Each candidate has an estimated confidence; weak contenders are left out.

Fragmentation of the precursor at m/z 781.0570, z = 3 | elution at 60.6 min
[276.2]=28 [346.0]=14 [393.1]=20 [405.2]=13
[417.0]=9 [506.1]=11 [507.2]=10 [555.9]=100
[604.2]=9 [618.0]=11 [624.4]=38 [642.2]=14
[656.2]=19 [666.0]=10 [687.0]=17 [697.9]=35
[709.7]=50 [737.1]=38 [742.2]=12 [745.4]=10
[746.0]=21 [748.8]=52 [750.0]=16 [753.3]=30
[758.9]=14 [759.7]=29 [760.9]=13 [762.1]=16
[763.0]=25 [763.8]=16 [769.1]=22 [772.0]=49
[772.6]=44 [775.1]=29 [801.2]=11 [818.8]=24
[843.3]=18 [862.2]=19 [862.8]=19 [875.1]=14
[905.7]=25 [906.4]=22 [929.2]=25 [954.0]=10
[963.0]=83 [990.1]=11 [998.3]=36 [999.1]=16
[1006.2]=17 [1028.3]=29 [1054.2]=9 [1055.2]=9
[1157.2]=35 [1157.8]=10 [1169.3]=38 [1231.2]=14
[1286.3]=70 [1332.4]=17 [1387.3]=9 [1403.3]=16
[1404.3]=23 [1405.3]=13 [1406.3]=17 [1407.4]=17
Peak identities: 656.2 y5 | 555.9 y7 2+ +PK[TMT6plex] | 624.4 y8 2+ +H | 697.9 y9 2+ +F | 862.8 y12 2+ +SIE | 906.4 y13 2+ +S | 963.0 y14 2+ +N | 998.3 y15 2+ +A | 709.7 y16 3+ +M | 346.0 b3 +[Acetyl]-GDM | 417.0 b4 +A | 1055.2 y16-H2O 2+ | 775.1 prec-H2O 3+
Ranking: {"[Acetyl]-GDMANSSIEFHPK[TMT6plex]PQQQR": "99%"}
Elemental formula: C97[13C]4H158N29[15N]O32S
Monoisotopic mass: 2340.1484 Da
Error: +0.3 ppm
Bond coverage: 9 of 17
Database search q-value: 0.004
Species: Mus musculus
Measured neutral mass: 2340.149 Da

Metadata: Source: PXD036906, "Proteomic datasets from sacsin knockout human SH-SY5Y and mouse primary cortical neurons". The sample material stems from Mus musculus. enzyme=trypsin. Precursors were fragmented using CID. Low-resolution MS/MS; allow 0.5 m/z on fragment masses.